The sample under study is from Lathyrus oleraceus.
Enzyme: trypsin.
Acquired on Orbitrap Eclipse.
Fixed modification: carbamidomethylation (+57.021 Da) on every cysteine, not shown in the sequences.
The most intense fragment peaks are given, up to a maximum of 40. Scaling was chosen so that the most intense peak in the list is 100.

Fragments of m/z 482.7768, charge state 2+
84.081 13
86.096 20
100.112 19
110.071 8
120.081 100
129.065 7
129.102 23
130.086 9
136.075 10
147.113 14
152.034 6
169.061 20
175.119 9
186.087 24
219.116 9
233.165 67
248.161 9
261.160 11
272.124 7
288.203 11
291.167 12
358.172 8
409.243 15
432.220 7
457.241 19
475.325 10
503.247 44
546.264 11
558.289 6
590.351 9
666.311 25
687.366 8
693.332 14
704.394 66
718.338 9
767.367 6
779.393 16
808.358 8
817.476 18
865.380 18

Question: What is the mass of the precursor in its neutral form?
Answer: From (m/z − 1.00728) × 2 we get 963.539 Da.

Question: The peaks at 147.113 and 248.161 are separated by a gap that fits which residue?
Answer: Observed difference: 101.048. Matching residue: threonine (T). Residue mass: 101.048.

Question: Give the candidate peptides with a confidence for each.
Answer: FLNDKVTK 0.99

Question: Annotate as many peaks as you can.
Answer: immonium K-NH3 (84.081), immonium L/I (86.096), immonium F (120.081), y1-H2O (129.102), y1-NH3 (130.086), y1 (147.113), a2 (233.165), y2 (248.161), b2 (261.160), b3-NH3 (358.172), y7^2 (409.243), internal-NDKV (457.241), y4 (475.325), y5 (590.351), y6-NH3 (687.366), y6 (704.394), y7 (817.476)
Probably co-isolated: GQIYPDGSK [z=2] - b2 (186.087), y3 (291.167), y5 (503.247), y6 (666.311), y7 (779.393)